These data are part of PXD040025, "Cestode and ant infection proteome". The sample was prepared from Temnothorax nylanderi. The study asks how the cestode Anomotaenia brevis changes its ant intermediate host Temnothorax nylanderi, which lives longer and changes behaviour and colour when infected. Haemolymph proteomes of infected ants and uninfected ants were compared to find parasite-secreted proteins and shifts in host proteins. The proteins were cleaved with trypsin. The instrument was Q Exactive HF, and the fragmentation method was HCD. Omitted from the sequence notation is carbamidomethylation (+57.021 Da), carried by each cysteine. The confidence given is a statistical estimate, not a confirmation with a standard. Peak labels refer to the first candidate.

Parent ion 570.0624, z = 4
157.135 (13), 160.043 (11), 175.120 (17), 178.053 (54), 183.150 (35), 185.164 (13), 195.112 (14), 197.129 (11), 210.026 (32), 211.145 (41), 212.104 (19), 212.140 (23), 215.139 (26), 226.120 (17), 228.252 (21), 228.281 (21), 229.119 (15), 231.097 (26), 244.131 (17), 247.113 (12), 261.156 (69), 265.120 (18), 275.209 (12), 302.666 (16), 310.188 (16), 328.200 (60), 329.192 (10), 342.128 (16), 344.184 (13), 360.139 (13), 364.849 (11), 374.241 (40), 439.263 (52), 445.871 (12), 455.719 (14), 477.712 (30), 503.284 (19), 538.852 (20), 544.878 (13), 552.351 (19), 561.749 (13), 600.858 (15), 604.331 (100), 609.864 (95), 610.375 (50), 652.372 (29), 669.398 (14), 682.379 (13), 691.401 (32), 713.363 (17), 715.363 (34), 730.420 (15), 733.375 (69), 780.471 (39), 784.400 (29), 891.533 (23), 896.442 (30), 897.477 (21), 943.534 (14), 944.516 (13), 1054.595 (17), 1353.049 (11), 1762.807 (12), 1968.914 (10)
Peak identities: 261.16 [y2], 374.24 [y3], 503.28 [y4], 604.33 [y5], 302.67 [y5++], 733.38 [y6], 896.44 [y7], 328.20 [b3], 652.37 [b6], 780.47 [b7], 439.26 [b8++], 552.35 [b10++], 609.86 [b11++], 691.40 [b12++], 244.13 [y2-NH3], 715.36 [y6-H2O], 310.19 [b3-H2O], 600.86 [b11-H2O++], 682.38 [b12-H2O++], 183.15 [int(PL-CO)], 211.15 [int(PL)], 212.10 [int(PN)], 226.12 [int(QP)], 229.12 [int(LD)], 231.10 [int(ET)], 342.13 [int(ETE-H2O)], 344.18 [int(TEL)], 360.14 [int(ETE)]
Candidates, best first:
1. KAQPNLKPLLDYYETELNK, probability 99%
Mods: none
Theoretical neutral mass: 2276.2052 Da
Precursor neutral mass: 2276.220 Da
Residues whose order the peaks leave open: K1-Q3, P4-L6, N18-K19